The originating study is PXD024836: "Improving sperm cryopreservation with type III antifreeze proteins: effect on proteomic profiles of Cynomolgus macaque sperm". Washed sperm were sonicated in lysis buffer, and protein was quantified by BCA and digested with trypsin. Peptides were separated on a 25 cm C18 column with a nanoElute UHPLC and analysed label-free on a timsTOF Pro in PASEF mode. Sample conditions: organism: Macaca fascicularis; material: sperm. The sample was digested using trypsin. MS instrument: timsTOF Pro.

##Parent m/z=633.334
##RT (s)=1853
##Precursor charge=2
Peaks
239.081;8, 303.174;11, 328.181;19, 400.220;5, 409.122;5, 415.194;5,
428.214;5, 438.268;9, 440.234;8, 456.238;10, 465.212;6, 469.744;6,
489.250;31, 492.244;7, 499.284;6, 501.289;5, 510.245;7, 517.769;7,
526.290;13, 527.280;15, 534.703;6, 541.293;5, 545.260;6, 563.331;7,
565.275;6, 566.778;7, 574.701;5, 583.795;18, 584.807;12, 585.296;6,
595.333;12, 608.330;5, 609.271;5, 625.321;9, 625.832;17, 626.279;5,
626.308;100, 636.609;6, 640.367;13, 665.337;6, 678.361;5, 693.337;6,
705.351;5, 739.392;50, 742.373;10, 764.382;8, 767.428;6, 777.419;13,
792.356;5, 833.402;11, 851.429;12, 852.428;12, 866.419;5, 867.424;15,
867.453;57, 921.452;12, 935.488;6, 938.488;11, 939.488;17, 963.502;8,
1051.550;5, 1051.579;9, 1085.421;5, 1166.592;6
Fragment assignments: 303.174 = y2 +QR, 489.250 = y3 +W, 626.308 = y4 +H, 739.392 = y5 +I, 867.453 = y6 +Q, 938.488 = y7 +A, 469.744 = y7^2+, 1051.579 = y8 +L, 526.290 = y8^2+, 1166.592 = y9 +D, 583.795 = y9^2+, 328.181 = b3 +VDL, 527.280 = b5 +AQ, 640.367 = b6 +I, 777.419 = b7 +H, 963.502 = b8 +W, 921.452 = y7-17, 517.769 = y8-17^2+, 510.245 = b5-17, 499.284 = a5
Candidates:
  VDLAQIHWQR (99%)
Calculated mass: 1264.6677 Da
Share of listed intensity explained: 55%
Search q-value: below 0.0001
Observed mass: 1264.653 Da
Order not fixed by the main ion series: Q9-R10